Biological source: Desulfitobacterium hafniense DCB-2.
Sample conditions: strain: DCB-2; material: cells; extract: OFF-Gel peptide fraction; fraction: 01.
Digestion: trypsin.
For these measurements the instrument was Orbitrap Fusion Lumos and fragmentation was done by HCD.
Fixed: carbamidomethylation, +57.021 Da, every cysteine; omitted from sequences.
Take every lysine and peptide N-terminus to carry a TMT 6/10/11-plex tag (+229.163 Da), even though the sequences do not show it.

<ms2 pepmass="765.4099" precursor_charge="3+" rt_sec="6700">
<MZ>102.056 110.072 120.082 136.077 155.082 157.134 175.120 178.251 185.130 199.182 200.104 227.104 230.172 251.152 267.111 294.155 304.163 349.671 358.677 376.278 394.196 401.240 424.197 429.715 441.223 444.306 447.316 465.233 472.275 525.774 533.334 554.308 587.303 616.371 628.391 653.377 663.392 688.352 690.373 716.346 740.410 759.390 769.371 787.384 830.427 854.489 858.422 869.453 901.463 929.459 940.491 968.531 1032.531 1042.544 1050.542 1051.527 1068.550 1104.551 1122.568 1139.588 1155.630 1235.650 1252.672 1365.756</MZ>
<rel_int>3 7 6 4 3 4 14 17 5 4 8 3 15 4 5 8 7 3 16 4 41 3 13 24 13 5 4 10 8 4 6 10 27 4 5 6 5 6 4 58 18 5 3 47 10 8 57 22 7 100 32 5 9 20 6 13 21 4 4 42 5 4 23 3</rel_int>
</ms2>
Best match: GNADEAAAILAQAESVIHER (prob. 0.99)
Calculated mass: 2293.1865 Da
Precursor mass error: +9.3 ppm
Matched intensity: 77%
From protein: Putative competence-damage inducible protein (cinA, B8G081)
Taxon: Desulfitobacterium hafniense
Measured neutral mass: 2293.208 Da
Order not shown by the fragments: G1-N2
Explained peaks:
175.120,y1+
304.163,y2+
441.223,y3+
554.308,y4+
653.377,y5+
740.410,y6+
869.453,y7+
940.491,y8+
1068.550,y9+
1139.588,y10+
1252.672,y11+
1365.756,y12+
401.240,b2+
472.275,b3+
587.303,b4+
716.346,b5+
787.384,b6+
858.422,b7+
929.459,b8+
1042.544,b9+
1155.630,b10+
424.197,y3-NH3+
1050.542,y9-H2O+
1051.527,y9-NH3+
525.774,y9-H2O++
1122.568,y10-NH3+
1235.650,y11-NH3+
769.371,b6-H2O+
688.352,a5+
759.390,a6+
830.427,a7+
901.463,a8+
157.134,int(AI-CO)
185.130,int(AI)
200.104,int(AQ)
251.152,int(IH)
267.111,int(HE)
102.056,imm. E
110.072,imm. H
230.172,intact tag